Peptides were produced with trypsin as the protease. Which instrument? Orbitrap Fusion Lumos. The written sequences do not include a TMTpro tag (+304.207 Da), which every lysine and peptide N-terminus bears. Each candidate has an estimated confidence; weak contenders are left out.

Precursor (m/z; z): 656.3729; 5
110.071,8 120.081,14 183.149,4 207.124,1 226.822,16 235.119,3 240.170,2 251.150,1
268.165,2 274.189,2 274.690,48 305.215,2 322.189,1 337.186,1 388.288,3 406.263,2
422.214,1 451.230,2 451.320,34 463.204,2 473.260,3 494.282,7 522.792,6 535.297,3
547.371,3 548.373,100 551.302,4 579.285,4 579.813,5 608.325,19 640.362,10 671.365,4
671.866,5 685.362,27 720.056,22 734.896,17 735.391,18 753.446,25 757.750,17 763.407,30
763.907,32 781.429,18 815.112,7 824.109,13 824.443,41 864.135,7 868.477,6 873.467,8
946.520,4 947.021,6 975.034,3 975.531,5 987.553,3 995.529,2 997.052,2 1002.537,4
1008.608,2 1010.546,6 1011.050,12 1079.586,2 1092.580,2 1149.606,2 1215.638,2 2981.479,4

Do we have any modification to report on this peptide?
No modifications to list.

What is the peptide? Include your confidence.
- TFSIPHGGGGPGVGPIGVGAHLAEFLPK (99%)

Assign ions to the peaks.
548.37: y2, 274.69: y2(2+), 451.32: y1, 763.91: b14(2+)+i, 763.41: b14(2+), 685.36: b12(2+), 753.45: b4, 608.33: b10(2+), 734.90: b13(2+), 120.08: F immonium, 824.11: b24(3+), 1011.05: b20(2+)+i, 640.36: b3, 110.07: H immonium, 494.28: b6(2+), 1010.55: b20(2+), 522.79: b7(2+), 947.02: b18(2+)+i, 868.48: b16(2+), 579.81: b9(2+), 975.53: b19(2+)+i, 946.52: b18(2+), 551.30: b8(2+), 987.55: b6, 975.03: b19(2+), 235.12: PH internal, 305.22: intact tag, 463.20: PHGGGG internal, 268.17: GPI internal, 451.23: HLAE internal, 406.26: b1, 1008.61: y6, 1215.64: b10, 207.12: PH-CO internal, 251.15: HL internal, 322.19: AHL internal

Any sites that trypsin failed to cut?
Zero missed sites.

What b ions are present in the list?
b1, b3, b4, b6, b7, b8, b9, b10, b12, b13, b14, b16, b18, b19, b20 and b24.

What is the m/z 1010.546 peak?
For m/z 1010.546, the assignment is b20(2+): the first 20 residues (TFSIPHGGGGPGVGPIGVGA), charge 2+.